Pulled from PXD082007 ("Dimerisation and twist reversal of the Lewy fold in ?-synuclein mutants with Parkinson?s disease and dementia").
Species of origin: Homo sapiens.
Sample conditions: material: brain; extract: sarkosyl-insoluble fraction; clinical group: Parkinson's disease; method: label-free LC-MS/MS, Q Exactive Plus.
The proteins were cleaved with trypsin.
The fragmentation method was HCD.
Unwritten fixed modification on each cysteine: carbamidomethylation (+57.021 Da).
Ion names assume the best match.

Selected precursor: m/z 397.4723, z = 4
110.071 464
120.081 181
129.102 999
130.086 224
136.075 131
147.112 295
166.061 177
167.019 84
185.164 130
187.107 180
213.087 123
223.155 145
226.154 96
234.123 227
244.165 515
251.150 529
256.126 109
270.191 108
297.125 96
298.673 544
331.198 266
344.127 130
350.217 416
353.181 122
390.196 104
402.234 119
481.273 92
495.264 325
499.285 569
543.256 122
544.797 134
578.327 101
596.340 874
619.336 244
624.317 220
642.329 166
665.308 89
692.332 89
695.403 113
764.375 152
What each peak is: 110.07 is imm. H | 129.10 is y1-H2O | 130.09 is y1-NH3 | 147.11 is y1 | 185.16 is a2 | 213.09 is int PD | 223.16 is int LH-CO | 226.15 is y2-H2O | 244.17 is y2 | 251.15 is int LH | 256.13 is int PAS | 298.67 is y6++ | 331.20 is y3 | 344.13 is int PDM | 350.22 is b3 | 353.18 is int PPAS | 402.23 is y4 | 481.27 is y5-H2O | 499.29 is y5 | 543.26 is int PDMAK | 544.80 is b10++ | 578.33 is y6-H2O | 596.34 is y6 | 619.34 is y12++ | 642.33 is int PDMAKV | 695.40 is y7 | 764.38 is b7
Sequence: VLHPDMAKVPPASPK - 99%
PTMs: none | Calculated monoisotopic mass: 1585.8650 Da | Precursor error: -3.1 ppm | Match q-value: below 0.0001 | From protein: Protein piccolo (PCLO, Q9Y6V0) | Precursor neutral mass: 1585.860 Da | Order not shown by the fragments: V1-H3, P4-A7